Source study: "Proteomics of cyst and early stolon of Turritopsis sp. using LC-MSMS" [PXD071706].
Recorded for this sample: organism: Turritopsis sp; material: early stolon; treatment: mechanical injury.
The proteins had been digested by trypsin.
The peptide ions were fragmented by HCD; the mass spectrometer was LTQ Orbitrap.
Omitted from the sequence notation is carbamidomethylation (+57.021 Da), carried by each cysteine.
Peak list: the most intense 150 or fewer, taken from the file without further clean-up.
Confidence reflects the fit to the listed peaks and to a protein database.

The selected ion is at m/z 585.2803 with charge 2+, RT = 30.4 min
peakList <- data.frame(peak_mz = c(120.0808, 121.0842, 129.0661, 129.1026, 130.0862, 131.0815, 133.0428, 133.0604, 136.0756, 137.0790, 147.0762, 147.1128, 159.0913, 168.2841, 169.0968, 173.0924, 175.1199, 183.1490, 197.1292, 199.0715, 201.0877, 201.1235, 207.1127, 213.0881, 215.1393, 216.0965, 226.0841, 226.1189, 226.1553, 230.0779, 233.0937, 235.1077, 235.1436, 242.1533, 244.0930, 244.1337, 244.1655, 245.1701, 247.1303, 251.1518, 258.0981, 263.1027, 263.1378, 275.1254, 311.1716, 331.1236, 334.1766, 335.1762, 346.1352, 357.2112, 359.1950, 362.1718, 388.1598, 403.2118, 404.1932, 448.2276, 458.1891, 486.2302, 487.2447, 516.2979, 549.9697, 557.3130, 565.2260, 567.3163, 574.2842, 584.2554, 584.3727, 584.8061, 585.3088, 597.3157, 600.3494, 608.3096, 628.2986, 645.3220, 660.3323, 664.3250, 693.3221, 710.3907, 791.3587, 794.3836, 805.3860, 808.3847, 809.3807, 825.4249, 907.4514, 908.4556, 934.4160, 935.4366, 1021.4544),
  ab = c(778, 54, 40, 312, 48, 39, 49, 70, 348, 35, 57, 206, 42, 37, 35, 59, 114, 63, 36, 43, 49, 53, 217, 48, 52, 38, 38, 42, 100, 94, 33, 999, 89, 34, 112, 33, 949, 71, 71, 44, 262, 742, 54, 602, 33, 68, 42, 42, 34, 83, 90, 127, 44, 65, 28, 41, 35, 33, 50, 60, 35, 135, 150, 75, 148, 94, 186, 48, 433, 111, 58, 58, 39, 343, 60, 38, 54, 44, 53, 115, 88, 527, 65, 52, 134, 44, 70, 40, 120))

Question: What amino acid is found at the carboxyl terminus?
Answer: Lysine (K)

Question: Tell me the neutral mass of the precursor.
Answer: Neutral mass = 2 × (m/z − 1.00728) = 1168.546 Da.

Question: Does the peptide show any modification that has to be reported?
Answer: No reportable modification.

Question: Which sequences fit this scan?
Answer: DFVYASQDPK
Estimated confidence: 0.99
Other possibilities: none

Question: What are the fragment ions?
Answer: 235.1077 (a2) | 244.1655 (y2) | 120.0808 (immonium F) | 263.1027 (b2) | 808.3847 (y7) | 136.0756 (immonium Y) | 645.3220 (y6) | 129.1026 (y1-H2O) | 147.1128 (y1) | 574.2842 (y5) | 907.4514 (y8) | 362.1718 (b3) | 244.0930 (int. QD) | 226.1553 (y2-H2O) | 359.1950 (y3) | 235.1436 (int. VY-CO) | 245.1701 (y2 iso1) | 331.1236 (int. SQD) | 809.3807 (y7 iso1) | 121.0842 (immonium F iso1) | 263.1378 (int. VY) | 791.3587 (y7-NH3) | 213.0881 (int. DP) | 130.0862 (y1-NH3) | 908.4556 (y8 iso1) | 334.1766 (a3) | 628.2986 (y6-NH3) | 216.0965 (int. SQ) | 137.0790 (immonium Y iso1)

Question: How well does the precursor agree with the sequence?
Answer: The expected m/z is 585.2773, making the error +5.1 ppm.